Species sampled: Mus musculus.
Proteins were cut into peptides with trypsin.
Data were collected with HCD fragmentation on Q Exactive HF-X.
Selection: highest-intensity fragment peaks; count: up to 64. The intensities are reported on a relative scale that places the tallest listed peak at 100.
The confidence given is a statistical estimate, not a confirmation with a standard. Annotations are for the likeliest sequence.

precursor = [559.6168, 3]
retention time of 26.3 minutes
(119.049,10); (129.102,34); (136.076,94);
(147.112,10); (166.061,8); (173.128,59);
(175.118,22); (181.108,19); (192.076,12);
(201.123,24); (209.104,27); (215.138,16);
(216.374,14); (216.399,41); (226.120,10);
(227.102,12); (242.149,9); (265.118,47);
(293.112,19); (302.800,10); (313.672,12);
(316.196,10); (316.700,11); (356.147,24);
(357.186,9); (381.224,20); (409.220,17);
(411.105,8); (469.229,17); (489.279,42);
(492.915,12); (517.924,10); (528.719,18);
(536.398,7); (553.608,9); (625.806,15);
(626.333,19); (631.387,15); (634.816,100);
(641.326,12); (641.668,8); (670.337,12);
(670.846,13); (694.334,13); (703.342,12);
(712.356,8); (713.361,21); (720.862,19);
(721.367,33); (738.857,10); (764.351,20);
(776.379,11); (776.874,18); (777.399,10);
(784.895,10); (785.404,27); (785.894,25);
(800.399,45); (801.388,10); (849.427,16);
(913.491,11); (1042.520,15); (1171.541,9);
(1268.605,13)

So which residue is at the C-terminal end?
R, arginine.

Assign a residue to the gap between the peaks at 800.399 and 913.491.
For a gap of 113.092, the match is leucine or isoleucine (L/I), with residue mass 113.084.

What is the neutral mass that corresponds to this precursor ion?
From (m/z − 1.00728) × 3 we get 1675.829 Da.

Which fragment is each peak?
175.118 is y1, 489.279 is y4, 626.333 is y5, 313.672 is y5^2, 713.361 is y6, 357.186 is y6^2, 800.399 is y7, 913.491 is y8, 1042.520 is y9, 1268.605 is y11, 634.816 is y11^2, 703.342 is y12^2, 469.229 is y12^3, 738.857 is y13^2, 201.123 is b2, 409.220 is b4, 764.351 is b7, 625.806 is y11-H2O^2, 694.334 is y12-H2O^2, 173.128 is a2, 381.224 is a4, 553.608 is prec-H2O^3, 356.147 is int. PEE

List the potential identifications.
1. SIAHPEEISSHSQVR (prob. 0.99)